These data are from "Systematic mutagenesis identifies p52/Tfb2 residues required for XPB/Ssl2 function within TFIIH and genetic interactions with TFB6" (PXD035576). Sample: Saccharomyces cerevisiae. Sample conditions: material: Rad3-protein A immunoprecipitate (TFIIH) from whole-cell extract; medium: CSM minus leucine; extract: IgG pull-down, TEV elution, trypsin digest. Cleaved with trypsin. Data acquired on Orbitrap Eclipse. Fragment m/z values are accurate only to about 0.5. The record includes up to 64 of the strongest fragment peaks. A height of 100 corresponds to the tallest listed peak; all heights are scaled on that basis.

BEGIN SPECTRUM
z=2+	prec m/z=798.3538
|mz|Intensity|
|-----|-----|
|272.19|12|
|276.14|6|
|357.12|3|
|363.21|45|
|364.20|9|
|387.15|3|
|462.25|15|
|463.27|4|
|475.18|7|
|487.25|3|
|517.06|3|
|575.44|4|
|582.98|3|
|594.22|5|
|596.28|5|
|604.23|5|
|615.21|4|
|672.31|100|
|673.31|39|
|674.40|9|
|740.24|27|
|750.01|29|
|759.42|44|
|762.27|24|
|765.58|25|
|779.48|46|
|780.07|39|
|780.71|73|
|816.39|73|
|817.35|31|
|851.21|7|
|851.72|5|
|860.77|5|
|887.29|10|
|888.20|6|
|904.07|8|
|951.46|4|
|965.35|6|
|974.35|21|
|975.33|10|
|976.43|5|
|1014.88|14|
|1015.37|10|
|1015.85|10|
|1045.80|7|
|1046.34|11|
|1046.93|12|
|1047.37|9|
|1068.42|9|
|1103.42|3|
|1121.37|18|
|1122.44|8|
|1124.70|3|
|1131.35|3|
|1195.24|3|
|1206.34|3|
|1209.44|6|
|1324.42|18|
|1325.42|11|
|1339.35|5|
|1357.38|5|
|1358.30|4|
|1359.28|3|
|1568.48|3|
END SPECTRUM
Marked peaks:
  272.19 y_2 +PR
  387.15 y_3 +D
  759.42 y_6 +NEE
  816.39 y_7 +G
  887.29 y_8 +A
  974.35 y_9 +S
  1121.37 y_10 +F
  475.18 b_4
  780.07 b_7 +FSA
  951.46 b_9 +GN
  1209.44 b_11 +EE
  1324.42 b_12 +D
  1103.42 y_10-H2O
  604.23 b_5-H2O
  762.27 b_7-H2O
  594.22 a_5
  817.35 y_7 M+1
  888.20 y_8 M+1
  975.33 y_9 M+1
  1122.44 y_10 M+1
  1325.42 b_12 M+1
Potential peptides: {"MTELFSAGNEEDPR": 0.99}
Chemical formula: C66H102N18O26S
Calculated monoisotopic mass: 1594.6933 Da
Error: -0.2 ppm
Matched intensity: 37%
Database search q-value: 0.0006
Protein match: Endopolyphosphatase (PPN1, Q04119)
Location: 199-212
Measured neutral mass: 1594.693 Da
Stretches of unproven order: M1-L4, P13-R14